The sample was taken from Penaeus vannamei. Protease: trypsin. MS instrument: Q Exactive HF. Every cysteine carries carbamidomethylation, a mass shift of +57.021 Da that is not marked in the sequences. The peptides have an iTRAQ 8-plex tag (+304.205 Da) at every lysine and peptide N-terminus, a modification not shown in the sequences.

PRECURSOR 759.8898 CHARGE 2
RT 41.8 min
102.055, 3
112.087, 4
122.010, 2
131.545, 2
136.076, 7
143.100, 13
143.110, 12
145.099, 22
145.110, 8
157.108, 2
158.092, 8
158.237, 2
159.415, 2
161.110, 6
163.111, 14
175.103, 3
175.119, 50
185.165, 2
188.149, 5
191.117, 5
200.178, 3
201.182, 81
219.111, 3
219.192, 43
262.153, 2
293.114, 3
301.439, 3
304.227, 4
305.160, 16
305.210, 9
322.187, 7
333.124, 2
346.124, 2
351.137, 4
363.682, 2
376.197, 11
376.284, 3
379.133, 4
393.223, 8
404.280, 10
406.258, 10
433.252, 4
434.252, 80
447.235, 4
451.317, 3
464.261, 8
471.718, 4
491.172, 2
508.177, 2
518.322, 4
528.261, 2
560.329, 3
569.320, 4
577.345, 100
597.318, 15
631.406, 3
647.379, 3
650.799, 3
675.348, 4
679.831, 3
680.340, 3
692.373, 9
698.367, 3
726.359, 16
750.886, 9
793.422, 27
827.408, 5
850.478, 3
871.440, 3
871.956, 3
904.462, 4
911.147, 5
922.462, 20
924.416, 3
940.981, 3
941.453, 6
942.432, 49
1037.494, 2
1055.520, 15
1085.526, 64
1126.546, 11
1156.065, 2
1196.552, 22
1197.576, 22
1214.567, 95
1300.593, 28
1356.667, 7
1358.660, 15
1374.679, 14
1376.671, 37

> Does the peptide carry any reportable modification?
No.

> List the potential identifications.
EYETDLAAFR
Est. probability: 0.99
Runners-up: none found

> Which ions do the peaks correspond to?
y1	175.119
y2	322.187
y3	393.223
y4	464.261
y5	577.345
y6	692.373
y7	793.422
y8	922.462
y9	1085.526
b1	434.252
b2	597.318
b3	726.359
b4	827.408
b5	942.432
b6	1055.520
b7	1126.546
y1-H2O	157.108
y1-NH3	158.092
y2-NH3	305.160
y3-NH3	376.197
y4-NH3	447.235
y6-NH3	675.348
b5-H2O	924.416
a1	406.258
a2	569.320
a3	698.367
precursor-H2O++	750.886
int(AF-CO)	191.117
int(AF)	219.111
int(YE)	293.114
int(ETD)	346.124
imm(E)	102.055
imm(R-NH3)	112.087
imm(Y)	136.076
tag ion	305.210

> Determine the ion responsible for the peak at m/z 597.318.
m/z 597.318 = b2; the first 2 residues (EY), charge 1+.